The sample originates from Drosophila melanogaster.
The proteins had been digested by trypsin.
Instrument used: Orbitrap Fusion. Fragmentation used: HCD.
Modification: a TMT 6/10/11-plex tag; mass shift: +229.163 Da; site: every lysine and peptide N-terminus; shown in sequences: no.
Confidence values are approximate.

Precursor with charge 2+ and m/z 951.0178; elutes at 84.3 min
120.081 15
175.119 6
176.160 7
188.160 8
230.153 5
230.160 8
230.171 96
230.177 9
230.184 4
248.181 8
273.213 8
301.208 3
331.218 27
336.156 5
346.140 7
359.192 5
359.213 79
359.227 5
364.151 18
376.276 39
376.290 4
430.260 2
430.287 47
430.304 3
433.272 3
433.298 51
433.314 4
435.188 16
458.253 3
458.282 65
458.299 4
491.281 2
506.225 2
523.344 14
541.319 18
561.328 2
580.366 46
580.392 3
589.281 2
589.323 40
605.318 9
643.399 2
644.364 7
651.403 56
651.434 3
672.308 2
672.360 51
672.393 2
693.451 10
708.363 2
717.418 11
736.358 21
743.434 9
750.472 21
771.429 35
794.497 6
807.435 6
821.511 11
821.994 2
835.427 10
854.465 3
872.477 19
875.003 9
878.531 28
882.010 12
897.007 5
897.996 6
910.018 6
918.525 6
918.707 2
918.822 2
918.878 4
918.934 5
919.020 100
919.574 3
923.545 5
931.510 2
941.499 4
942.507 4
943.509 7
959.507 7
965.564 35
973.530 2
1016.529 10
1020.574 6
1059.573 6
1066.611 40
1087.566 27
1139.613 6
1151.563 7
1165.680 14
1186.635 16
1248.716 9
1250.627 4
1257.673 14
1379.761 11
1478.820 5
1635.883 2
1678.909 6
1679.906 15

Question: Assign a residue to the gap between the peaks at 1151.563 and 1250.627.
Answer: It works out to 99.064, which fits valine (V) (residue mass 99.068).

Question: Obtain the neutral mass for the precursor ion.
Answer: Result 1900.021 Da; calc: (m/z − 1.00728) × 2.

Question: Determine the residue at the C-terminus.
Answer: Lysine, written K.

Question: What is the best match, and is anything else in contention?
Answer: {"EVMM[+15.9949]VTSGAVAFGK": "very likely, 95%"}

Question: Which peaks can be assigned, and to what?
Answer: 120.081 is immonium F | 230.171 is intact tag | 331.218 is a1 | 359.213 is b1 | 376.276 is y1 | 430.287 is a2 | 433.298 is y2 | 435.188 is internal M[+15.9949]VTS | 458.282 is b2 | 561.328 is a3 | 580.366 is y3 | 589.323 is b3 | 651.403 is y4 | 672.360 is b4-CH4SO | 708.363 is a4 | 736.358 is b4 | 750.472 is y5 | 771.429 is b5-CH4SO | 807.435 is a5 | 821.511 is y6 | 835.427 is b5 | 872.477 is b6-CH4SO | 878.531 is y7 | 919.020 is parent-CH4SO++ | 942.507 is parent-NH3++ | 959.507 is b7-CH4SO | 965.564 is y8 | 1016.529 is b8-CH4SO | 1066.611 is y9 | 1087.566 is b9-CH4SO | 1151.563 is b9 | 1165.680 is y10 | 1186.635 is b10-CH4SO | 1248.716 is y11-CH4SO | 1250.627 is b10 | 1257.673 is b11-CH4SO | 1379.761 is y12-CH4SO | 1478.820 is y13-CH4SO

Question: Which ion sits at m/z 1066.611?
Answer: Assignment for m/z 1066.611: y9, i.e. the last 9 residues (TSGAVAFGK), charge 1+.